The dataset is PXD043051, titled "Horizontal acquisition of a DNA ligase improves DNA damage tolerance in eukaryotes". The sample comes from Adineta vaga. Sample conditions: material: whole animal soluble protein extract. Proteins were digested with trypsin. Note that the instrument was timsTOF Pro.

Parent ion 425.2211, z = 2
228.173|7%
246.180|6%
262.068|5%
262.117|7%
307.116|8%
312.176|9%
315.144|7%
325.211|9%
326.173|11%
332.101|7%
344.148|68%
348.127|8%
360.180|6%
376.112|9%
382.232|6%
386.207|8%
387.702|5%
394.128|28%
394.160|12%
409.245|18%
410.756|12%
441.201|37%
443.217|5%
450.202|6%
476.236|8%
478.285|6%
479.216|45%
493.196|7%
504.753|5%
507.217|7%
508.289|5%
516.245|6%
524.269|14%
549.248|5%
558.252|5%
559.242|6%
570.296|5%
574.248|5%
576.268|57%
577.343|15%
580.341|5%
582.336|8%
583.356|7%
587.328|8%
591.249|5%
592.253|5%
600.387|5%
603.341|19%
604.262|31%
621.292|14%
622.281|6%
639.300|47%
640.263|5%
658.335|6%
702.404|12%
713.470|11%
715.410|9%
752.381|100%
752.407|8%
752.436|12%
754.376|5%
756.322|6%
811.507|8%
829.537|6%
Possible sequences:
- PLDDYVK | almost certain, 98%
Calculated mass: 848.4280 Da | Precursor neutral mass: 848.428 Da
Ions assigned: y2-H2O (228.173), y2 (246.180), b3 (326.173), int(LDD) (344.148), int(DDY) (394.128), y3 (409.245), b4 (441.201), int(DDYV) (493.196), y4 (524.269), a5 (576.268), b5 (604.262), y5-H2O (621.292), y5-NH3 (622.281), y5 (639.300), y6 (752.381)